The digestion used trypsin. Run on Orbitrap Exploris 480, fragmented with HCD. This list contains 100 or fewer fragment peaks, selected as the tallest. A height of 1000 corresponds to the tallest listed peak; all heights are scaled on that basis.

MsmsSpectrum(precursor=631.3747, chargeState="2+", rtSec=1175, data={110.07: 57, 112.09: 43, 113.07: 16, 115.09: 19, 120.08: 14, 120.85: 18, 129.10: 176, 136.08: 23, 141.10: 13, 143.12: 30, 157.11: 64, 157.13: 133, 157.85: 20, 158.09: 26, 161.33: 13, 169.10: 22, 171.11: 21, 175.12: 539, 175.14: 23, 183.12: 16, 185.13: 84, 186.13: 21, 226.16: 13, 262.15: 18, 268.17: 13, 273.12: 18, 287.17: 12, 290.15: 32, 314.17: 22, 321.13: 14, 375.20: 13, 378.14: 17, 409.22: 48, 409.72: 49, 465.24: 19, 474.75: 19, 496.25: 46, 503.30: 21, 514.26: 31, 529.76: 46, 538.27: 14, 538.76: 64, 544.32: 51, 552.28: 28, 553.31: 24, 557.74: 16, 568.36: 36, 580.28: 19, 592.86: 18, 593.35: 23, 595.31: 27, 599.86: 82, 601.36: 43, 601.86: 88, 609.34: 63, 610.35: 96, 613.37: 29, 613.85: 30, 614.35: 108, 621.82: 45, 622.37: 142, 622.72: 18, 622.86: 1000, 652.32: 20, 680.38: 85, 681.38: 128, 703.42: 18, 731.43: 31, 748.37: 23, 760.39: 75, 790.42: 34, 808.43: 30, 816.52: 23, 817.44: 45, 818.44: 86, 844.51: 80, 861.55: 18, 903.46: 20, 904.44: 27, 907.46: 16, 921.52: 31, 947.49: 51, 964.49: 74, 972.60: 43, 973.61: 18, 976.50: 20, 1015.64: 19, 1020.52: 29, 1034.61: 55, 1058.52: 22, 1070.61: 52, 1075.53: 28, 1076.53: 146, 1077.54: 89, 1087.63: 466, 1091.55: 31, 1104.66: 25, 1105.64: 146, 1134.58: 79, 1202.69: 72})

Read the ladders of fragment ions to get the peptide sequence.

The precursor has m/z 631.3747 and charge 2+, which gives a neutral mass of 1260.735 Da.

y series read C-terminus first; origin at water plus a proton (19.018):
y1 175.12: +156.10 = R
y2 290.15: +115.03 = D
y 808.43: +518.28 = a gap, left open
y 921.52: +113.09 = L/I
y 1034.61: +113.09 = L/I
y 1105.64: +71.03 = A
What remains between the final y ion and the whole peptide (MH+)? 156.10 = R

The b ions, taken from the N-terminus, build up from a proton (1.007):
b 568.36: +567.35 = a gap, left open
b 731.43: +163.07 = Y
b 844.51: +113.08 = L/I
b 972.60: +128.09 = K
b 1087.63: +115.03 = D
Last b -> MH+ - H2O (whole peptide): 156.10 = R

Across the two ladders, b 568.36 to the complement of y 808.43: 114.04 = N

The spectrum is assigned to RALLNYLKDR, calculated mass 1260.730 Da. The steps do not tell L from I, so the letters chosen there are not shown by the ladders.

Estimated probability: 99%
Interpreted peaks: immonium R-NH3 (112.09), immonium Y (136.08), y1-H2O+ (157.11), internal-AL-CO (157.13), y1-NH3+ (158.09), y1+ (175.12), internal-AL (185.13), y2-NH3+ (273.12), y2+ (290.15), b9++ (544.32), b5+ (568.36), p-H2O++ (622.37), p-NH3++ (622.86), b6+ (731.43), y6-H2O+ (790.42), y6+ (808.43), b7+ (844.51), y7+ (921.52), b8+ (972.60), y8+ (1034.61), b9-NH3+ (1070.61), b9+ (1087.63), y9+ (1105.64)